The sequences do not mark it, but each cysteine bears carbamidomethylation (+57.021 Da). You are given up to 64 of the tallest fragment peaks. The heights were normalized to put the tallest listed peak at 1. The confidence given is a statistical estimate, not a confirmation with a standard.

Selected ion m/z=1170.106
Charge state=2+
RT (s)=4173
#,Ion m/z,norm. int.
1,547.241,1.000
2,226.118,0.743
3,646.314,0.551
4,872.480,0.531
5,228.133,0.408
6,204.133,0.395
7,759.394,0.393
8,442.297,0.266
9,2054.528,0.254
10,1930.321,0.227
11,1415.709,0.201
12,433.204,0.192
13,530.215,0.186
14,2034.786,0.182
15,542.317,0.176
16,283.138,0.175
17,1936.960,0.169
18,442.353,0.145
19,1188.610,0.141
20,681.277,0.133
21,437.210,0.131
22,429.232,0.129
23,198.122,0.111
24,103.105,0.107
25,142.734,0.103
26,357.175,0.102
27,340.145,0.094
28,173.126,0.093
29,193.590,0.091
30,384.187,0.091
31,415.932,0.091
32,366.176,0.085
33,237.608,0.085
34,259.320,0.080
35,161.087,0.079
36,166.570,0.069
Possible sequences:
1) INEPQGTAIDIDTVLLVNNDGK (0.90)
PTMs: none
Monoisotopic mass: 2338.2016 Da
Cleavages seen: 8 of 21
Protein: Large ribosomal subunit protein bL21 (rplU, A0AA87NUY0)
Marked peaks: int PQ-CO 198.122; y2 204.133; int PQ 226.118; b2 228.133; int PQG 283.138; b3-NH3 340.145; b3 357.175; int PQGT 384.187; int IDTV 429.232; y4 433.204; y5-NH3 530.215; y5 547.241; y6 646.314; y7 759.394; y8 872.480

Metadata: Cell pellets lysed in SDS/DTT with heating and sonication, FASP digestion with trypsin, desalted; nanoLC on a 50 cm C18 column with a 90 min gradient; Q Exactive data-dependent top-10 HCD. Conditions of this sample: material: cell pellet. For digestion, trypsin was used. Run on Q Exactive.